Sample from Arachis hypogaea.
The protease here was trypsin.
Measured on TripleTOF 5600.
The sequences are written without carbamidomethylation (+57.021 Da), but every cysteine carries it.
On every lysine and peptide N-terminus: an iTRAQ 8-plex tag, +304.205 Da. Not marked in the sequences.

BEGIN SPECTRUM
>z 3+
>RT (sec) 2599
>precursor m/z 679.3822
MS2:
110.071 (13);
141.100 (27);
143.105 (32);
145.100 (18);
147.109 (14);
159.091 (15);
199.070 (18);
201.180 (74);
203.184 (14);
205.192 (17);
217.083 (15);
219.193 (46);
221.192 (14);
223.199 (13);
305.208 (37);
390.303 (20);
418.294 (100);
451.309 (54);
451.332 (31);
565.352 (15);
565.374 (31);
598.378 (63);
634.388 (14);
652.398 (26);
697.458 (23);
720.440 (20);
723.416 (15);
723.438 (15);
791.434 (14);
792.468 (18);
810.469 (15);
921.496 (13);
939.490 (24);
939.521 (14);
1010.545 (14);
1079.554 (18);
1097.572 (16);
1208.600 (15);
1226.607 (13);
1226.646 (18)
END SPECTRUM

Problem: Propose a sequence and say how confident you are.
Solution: LFSASEASEIVFK
Confidence: 0.99

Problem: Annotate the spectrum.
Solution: 199.07 [int(SE-18)]; 217.08 [int(SE)]; 390.30 [a1]; 418.29 [b1]; 565.37 [b2]; 598.38 [y2]; 634.39 [b3-18]; 652.40 [b3]; 697.46 [y3]; 723.44 [b4]; 792.47 [b5-18]; 810.47 [b5]; 921.50 [b6-18]; 939.52 [b6]; 1010.55 [b7]; 1079.55 [b8-18]; 1097.57 [b8]; 1208.60 [b9-18]; 1226.61 [b9]